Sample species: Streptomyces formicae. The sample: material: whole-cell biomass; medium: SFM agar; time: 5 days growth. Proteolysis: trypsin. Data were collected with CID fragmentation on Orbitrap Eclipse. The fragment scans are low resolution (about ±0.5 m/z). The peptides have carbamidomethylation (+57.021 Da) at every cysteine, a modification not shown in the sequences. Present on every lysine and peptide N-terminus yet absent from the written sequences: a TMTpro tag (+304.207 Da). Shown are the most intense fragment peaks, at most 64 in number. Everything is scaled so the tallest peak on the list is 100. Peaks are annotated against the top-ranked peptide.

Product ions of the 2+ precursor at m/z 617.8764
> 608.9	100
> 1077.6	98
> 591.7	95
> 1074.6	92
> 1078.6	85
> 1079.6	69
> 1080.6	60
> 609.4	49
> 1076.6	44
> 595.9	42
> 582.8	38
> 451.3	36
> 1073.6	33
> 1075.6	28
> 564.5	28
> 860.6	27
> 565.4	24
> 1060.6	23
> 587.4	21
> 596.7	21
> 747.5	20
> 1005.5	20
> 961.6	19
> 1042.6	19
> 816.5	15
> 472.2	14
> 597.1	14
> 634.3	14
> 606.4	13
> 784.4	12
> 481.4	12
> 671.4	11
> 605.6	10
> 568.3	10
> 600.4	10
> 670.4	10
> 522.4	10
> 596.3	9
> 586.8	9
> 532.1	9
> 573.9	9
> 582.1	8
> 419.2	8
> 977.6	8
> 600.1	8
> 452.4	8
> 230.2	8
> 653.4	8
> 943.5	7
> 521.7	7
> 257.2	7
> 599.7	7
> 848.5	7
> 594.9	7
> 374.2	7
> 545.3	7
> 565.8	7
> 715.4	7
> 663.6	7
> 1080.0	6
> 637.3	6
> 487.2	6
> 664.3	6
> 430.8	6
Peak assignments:
715.4 → y(6)
816.5 → y(7) +T
419.2 → b(1) +N
634.3 → b(3) +TN
747.5 → b(4) +L
860.6 → b(5) +L
961.6 → b(6) +T
1060.6 → b(7) +V
257.2 → y(2)-NH3
943.5 → b(6)-H2O
1042.6 → b(7)-H2O
606.4 → a(3)
608.9 → prec-H2O++
Peptide matches: {"NTNLLTVR": "99%"}
PTMs: only the fixed ones
Formula: C47[13C]7H96N14[15N]2O16
Measured neutral mass: 1233.738 Da